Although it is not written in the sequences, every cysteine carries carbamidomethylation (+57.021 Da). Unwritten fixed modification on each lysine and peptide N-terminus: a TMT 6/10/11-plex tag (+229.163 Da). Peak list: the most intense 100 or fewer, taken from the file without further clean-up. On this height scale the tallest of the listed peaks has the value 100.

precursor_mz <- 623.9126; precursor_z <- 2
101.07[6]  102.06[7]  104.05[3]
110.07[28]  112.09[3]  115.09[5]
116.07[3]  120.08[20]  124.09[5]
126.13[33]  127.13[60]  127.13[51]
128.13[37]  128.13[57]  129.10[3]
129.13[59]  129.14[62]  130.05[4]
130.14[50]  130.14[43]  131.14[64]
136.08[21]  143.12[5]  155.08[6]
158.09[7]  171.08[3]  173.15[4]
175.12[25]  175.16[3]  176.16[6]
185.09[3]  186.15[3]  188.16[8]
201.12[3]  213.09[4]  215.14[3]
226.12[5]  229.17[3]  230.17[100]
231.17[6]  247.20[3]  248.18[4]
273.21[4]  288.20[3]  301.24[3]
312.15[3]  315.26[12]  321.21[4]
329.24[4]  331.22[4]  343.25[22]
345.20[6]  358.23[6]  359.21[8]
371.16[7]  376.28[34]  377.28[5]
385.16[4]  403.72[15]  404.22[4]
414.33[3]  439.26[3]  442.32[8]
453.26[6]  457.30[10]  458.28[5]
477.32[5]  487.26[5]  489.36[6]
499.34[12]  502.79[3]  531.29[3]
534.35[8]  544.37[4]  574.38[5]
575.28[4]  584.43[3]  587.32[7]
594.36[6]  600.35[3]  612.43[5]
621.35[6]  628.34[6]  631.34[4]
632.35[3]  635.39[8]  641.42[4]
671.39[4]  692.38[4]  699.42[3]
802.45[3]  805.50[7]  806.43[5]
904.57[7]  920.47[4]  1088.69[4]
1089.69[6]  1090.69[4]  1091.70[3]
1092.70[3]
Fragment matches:
mz,ion
376.28,y1
477.32,y2
534.35,y3
635.39,y4
805.50,y6
904.57,y7
343.25,b1
442.32,b2
499.34,b3
612.43,b4
315.26,a1
414.33,a2
584.43,a4
230.17,tag ion
126.13,reporter
127.13,reporter
127.13,reporter
128.13,reporter
128.13,reporter
129.13,reporter
129.14,reporter
130.14,reporter
130.14,reporter
131.14,reporter
231.17,tag ion isotope
377.28,y1 isotope
Proposed peptides:
* LVGLTGTK [very strong, 99%]
Mods: only the fixed ones | Formula: C51[13C]8H105N11[15N]2O15 | Calculated monoisotopic mass: 1245.8062 Da | Error: +3.5 ppm | Protein: Protein SCO1 homolog, mitochondrial (Sco1, Q5SUC9) | Protein's organism: Mus musculus

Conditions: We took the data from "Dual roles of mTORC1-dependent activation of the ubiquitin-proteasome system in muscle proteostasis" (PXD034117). The sample analysed here came from Mus musculus. Sample conditions: material: skeletal muscle. The enzyme used for digestion was trypsin. Run on Q Exactive HF.